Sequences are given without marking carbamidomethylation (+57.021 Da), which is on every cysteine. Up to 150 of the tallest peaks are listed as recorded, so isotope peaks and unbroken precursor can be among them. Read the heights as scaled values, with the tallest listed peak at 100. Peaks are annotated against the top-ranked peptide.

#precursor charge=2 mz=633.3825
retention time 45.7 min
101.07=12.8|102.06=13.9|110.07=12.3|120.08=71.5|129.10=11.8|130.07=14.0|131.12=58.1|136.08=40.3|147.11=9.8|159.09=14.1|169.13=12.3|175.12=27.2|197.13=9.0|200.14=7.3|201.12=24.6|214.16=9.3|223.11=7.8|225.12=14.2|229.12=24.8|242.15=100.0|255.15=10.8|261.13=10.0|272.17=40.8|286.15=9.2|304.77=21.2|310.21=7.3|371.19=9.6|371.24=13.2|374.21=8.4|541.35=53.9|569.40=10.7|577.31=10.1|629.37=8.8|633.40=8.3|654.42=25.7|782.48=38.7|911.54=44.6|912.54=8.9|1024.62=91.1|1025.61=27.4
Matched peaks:
101.07 → Imm-Q
102.06 → Imm-E
169.13 → internal-VP-CO
175.12 → y1+
197.13 → internal-VP
214.16 → a2+
225.12 → b2-NH3+
242.15 → b2+
255.15 → y2-NH3+
272.17 → y2+
310.21 → internal-LVP
371.19 → internal-QLE
371.24 → y3+
541.35 → y5+
654.42 → y6+
782.48 → y7+
911.54 → y8+
912.54 → y8+ isotope
1024.62 → y9+
1025.61 → y9+ isotope
Candidate: LQLEQLGLVPR
P(correct): 0.99
Mods: none
Monoisotopic mass: 1264.7503 Da
Precursor error: +0.1 ppm
Matched intensity: 60%
Bond coverage: 8 of 10
Source protein: Protein FAM83A (FAM83A, Q86UY5)
Species: Homo sapiens
Precursor neutral mass: 1264.750 Da

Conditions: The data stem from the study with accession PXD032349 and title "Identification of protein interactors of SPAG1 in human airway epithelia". Derived from Homo sapiens. Enzymatic digestion was performed using trypsin. The instrument was Q Exactive HF, and the fragmentation method was HCD.